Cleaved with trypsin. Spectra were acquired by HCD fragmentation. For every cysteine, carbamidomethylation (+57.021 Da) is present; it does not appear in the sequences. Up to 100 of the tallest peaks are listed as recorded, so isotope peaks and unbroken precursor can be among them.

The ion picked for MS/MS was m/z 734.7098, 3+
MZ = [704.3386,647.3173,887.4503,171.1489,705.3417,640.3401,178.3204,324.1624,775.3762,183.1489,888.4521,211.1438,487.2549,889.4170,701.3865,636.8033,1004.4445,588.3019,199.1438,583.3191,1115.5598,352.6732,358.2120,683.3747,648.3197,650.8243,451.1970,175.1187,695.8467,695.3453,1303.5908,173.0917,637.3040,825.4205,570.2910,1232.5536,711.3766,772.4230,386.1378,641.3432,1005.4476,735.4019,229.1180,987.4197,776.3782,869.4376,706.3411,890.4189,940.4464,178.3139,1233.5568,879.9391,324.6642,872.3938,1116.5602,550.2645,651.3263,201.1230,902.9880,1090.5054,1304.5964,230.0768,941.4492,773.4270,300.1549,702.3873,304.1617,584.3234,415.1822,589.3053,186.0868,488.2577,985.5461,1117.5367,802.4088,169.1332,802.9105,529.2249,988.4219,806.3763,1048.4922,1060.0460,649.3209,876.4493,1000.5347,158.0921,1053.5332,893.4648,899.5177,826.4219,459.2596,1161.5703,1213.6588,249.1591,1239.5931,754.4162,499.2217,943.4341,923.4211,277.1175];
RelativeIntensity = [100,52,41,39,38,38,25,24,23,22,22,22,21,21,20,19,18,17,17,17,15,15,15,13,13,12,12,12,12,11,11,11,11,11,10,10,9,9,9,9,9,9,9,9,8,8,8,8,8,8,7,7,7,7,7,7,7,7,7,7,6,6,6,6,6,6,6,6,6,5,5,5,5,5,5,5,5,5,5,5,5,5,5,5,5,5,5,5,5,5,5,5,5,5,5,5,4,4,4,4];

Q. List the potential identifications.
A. VVPLFETLADLDNAGPVM(+15.99)ER (99%)

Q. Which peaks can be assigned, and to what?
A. 704.3386 is y6; 647.3173 is y5; 171.1489 is a2; 705.3417 is y6 isotope; 640.3401 is y6-CH4SO; 324.1624 is y5²⁺; 775.3762 is y7; 487.2549 is internal PLFE; 889.4170 is y8; 701.3865 is internal PLFETL; 1004.4445 is y9; 588.3019 is internal PLFET; 199.1438 is b2; 583.3191 is y5-CH4SO; 352.6732 is y6²⁺; 358.2120 is internal PLF; 648.3197 is y5 isotope; 451.1970 is y3; 175.1187 is y1; 1303.5908 is y12; 825.4205 is y8-CH4SO; 1232.5536 is y11; 711.3766 is y7-CH4SO; 641.3432 is y6-CH4SO isotope; 1005.4476 is y9 isotope; 987.4197 is y9-NH3; 776.3782 is y7 isotope; 706.3411 is y6 2nd isotope; 890.4189 is y8 isotope; 940.4464 is y9-CH4SO; 1233.5568 is y11 isotope; 324.6642 is y5²⁺ isotope; 872.3938 is y8-NH3; 550.2645 is y4; 1304.5964 is y12 isotope; 941.4492 is y9-CH4SO isotope; 300.1549 is internal LAD; 702.3873 is internal PLFETL isotope; 304.1617 is y2; 584.3234 is y5-CH4SO isotope; 415.1822 is internal ADLD; 589.3053 is internal PLFET isotope; 488.2577 is internal PLFE isotope; 1117.5367 is y10; 988.4219 is y9-NH3 isotope; 649.3209 is y5 2nd isotope; 158.0921 is y1-NH3; 1053.5332 is y10-CH4SO; 899.5177 is b8; 826.4219 is y8-CH4SO isotope; 1239.5931 is y12-CH4SO

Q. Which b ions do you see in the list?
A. b2 and b8.

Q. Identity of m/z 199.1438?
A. At m/z 199.1438: b2, corresponding to the first 2 residues (VV), charge 1+.

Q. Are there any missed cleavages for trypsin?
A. None were missed.

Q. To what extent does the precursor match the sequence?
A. Calculation gives m/z 734.7085, hence an error of +1.7 ppm.